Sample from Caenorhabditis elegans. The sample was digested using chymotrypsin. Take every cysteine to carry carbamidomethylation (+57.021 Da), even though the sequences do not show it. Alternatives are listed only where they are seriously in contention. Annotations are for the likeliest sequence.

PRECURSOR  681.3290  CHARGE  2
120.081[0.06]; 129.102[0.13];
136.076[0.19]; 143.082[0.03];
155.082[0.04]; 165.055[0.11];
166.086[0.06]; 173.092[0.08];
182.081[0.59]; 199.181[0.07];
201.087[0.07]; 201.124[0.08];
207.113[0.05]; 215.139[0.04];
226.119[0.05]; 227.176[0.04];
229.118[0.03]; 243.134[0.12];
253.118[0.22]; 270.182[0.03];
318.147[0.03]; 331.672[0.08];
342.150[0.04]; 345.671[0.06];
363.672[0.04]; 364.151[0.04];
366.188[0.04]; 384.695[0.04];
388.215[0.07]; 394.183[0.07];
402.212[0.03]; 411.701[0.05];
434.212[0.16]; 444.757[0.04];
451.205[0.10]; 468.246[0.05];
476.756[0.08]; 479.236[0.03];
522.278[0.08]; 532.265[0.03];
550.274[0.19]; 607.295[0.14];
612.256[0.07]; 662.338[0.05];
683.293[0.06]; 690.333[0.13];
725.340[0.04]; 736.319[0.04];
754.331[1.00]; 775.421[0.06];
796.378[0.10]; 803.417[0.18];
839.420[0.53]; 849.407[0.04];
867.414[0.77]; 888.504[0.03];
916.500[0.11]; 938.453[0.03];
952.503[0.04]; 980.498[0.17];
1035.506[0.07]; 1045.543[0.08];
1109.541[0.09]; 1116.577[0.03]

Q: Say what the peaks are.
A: 136.076 -> imm Y; 143.082 -> b2; 173.092 -> internal EA-28; 182.081 -> y1; 199.181 -> internal LI-28; 201.087 -> internal EA; 215.139 -> internal IE-28; 227.176 -> internal LI; 243.134 -> internal IE; 253.118 -> y2; 318.147 -> internal GM(ox)L; 364.151 -> y3-18; 366.188 -> a5; 394.183 -> b5; 434.212 -> b10^2; 451.205 -> b6; 522.278 -> a7; 532.265 -> b7-18; 550.274 -> b7; 607.295 -> b8; 690.333 -> b9-64; 736.319 -> b9-18; 754.331 -> b9; 803.417 -> b10-64; 839.420 -> a10; 849.407 -> b10-18; 867.414 -> b10; 916.500 -> b11-64; 952.503 -> a11; 980.498 -> b11; 1045.543 -> b12-64; 1109.541 -> b12; 1116.577 -> b13-64

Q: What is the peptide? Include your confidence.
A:
1) AAGGHGVGM(ox)LIEAY, 0.99